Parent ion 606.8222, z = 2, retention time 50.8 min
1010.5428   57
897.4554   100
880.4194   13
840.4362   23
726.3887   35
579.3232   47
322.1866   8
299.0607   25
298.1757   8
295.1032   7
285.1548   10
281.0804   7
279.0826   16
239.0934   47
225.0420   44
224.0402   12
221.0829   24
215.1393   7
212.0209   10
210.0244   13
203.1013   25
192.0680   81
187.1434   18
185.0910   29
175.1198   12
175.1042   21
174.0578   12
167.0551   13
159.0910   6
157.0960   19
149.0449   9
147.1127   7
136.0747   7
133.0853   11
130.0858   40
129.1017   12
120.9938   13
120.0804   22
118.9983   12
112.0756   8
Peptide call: TTLGNFGSLFR 0.99
Modifications: none | Chemical formula: C55H85N15O16 | Mass error: -0.0 ppm | Observed mass: 1211.630 Da
What each peak is: 120.0804 F immonium | 175.1198 y1 | 185.0910 b2-H2O | 187.1434 int. TL-CO | 203.1013 b2 | 215.1393 int. TL | 285.1548 int. LGN | 298.1757 b3-H2O | 322.1866 y2 | 579.3232 y5 | 726.3887 y6 | 840.4362 y7 | 880.4194 y8-NH3 | 897.4554 y8 | 1010.5428 y9

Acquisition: The digest was prepared with trypsin. Note that the instrument was Q Exactive HF.